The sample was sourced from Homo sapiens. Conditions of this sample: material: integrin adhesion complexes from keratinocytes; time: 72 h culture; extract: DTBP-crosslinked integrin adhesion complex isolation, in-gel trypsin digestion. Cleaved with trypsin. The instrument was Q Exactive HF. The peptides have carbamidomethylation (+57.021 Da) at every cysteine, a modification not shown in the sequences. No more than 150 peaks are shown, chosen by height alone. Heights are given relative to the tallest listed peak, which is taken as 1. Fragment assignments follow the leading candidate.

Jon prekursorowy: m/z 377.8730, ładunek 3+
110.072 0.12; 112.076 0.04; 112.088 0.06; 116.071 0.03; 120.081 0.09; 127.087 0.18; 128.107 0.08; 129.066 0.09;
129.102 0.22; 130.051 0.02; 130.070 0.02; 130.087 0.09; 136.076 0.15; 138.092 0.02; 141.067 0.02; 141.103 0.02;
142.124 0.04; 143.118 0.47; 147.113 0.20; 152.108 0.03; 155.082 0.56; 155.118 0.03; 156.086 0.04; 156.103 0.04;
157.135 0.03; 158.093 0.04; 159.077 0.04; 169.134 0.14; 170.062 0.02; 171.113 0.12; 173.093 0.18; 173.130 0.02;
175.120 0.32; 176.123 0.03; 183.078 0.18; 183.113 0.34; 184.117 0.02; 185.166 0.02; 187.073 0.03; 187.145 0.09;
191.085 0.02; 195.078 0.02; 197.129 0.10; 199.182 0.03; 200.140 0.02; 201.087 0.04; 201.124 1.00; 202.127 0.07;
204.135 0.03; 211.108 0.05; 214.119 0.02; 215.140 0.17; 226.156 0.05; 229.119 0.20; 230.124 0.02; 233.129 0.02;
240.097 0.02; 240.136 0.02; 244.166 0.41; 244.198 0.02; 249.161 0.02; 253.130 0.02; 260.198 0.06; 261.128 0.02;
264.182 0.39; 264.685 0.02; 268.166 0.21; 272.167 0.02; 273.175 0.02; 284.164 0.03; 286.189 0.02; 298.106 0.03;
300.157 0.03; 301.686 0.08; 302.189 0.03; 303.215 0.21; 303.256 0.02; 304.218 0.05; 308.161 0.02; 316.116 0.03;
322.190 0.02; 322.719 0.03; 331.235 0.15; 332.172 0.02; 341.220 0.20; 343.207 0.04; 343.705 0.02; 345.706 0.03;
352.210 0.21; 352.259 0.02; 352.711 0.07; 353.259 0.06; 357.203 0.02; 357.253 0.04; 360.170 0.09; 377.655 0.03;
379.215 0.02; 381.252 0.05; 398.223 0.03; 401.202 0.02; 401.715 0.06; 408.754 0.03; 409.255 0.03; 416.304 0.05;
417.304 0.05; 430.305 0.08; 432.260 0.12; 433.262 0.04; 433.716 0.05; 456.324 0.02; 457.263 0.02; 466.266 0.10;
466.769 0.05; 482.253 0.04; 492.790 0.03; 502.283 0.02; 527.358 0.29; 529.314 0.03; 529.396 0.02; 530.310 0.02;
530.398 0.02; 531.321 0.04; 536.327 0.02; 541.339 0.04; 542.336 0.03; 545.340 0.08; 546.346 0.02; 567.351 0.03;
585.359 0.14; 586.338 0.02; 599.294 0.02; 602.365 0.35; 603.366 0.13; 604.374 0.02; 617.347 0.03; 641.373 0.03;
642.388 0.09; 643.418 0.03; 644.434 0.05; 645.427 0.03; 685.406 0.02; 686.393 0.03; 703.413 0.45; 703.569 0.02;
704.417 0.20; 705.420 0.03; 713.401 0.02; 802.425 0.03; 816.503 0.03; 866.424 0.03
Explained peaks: imm. R-NH3 (112.088); b1 (130.051); y2^2+ (152.108); y1-NH3 (158.093); a2 (173.093); y1 (175.120); y1 isotope (176.123); b2-H2O (183.078); b2 (201.087); y4^2+ (273.175); y2-NH3 (286.189); b3-H2O (298.106); int ADL (300.157); y5^2+ (301.686); y5^2+ isotope (302.189); y2 (303.215); y2 isotope (304.218); b3 (316.116); y6-H2O^2+ (343.207); y6-H2O^2+ isotope (343.705); y6^2+ (352.210); y6^2+ isotope (352.711); int ADLT (401.202); y7^2+ (408.754); y7^2+ isotope (409.255); y3 (432.260); y3 isotope (433.262); y8-H2O^2+ (457.263); y8^2+ (466.266); y8^2+ isotope (466.769); y4 (545.340); y4 isotope (546.346); y5 (602.365); y5 isotope (603.366); y5 2nd isotope (604.374); y6-H2O (685.406); y6-NH3 (686.393); y6 (703.413); y6 isotope (704.417); y6 2nd isotope (705.420); y7 (816.503)
Ranking:
- (+42.01)-SADLTGLEKR - likely
Measured neutral mass: 1130.597 Da